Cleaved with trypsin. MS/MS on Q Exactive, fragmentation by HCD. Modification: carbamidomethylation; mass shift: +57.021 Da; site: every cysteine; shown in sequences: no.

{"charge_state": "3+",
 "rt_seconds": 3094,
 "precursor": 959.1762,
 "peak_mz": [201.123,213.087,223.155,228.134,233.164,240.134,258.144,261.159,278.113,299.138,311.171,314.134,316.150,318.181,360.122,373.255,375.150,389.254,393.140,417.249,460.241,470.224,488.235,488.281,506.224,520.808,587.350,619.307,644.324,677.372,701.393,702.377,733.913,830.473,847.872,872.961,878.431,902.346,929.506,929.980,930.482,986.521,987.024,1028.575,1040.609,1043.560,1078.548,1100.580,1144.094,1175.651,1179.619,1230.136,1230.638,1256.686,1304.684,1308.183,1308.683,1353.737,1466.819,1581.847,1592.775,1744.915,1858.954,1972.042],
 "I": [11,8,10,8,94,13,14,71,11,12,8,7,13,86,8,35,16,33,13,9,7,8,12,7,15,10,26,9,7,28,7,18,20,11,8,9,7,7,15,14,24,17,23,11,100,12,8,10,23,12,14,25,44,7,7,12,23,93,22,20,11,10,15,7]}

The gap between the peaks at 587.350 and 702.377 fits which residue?
It works out to 115.027, which fits aspartate (D) (residue mass 115.027).

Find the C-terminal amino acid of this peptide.
Arginine, symbol R.

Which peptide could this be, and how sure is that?
FLGVTASDIINYDLPTDPLKDVDVVR (prob. 99%)

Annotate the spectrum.
* 201.123 = VT internal
* 213.087 = DP internal
* 228.134 = IN internal
* 233.164 = a(2)
* 240.134 = GVT-H2O internal
* 258.144 = GVT internal
* 261.159 = b(2)
* 278.113 = NY internal
* 314.134 = PTD internal
* 316.150 = SDI internal
* 318.181 = b(3)
* 373.255 = y(3)
* 375.150 = TASD internal
* 389.254 = a(4)
* 393.140 = NYD internal
* 417.249 = b(4)
* 488.281 = y(4)
* 506.224 = INYD internal
* 520.808 = y(9)++
* 587.350 = y(5)
* 677.372 = y(12)++
* 702.377 = y(6)
* 733.913 = y(13)++
* 830.473 = y(7)
* 872.961 = y(15)++
* 929.980 = y(16)++
* 930.482 = y(16)++ isotope
* 986.521 = y(17)++
* 987.024 = y(17)++ isotope
* 1040.609 = y(9)
* 1100.580 = y(19)++
* 1144.094 = y(20)++
* 1179.619 = y(21)++
* 1230.136 = y(22)++
* 1230.638 = y(22)++ isotope
* 1256.686 = y(11)
* 1308.183 = y(24)++
* 1308.683 = y(24)++ isotope
* 1353.737 = y(12)
* 1466.819 = y(13)
* 1581.847 = y(14)
* 1744.915 = y(15)
* 1858.954 = y(16)
* 1972.042 = y(17)

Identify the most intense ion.
m/z 1040.609 corresponds to y(9), i.e. the last 9 residues (PLKDVDVVR), charge 1+.

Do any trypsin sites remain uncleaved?
1 altogether: after K20.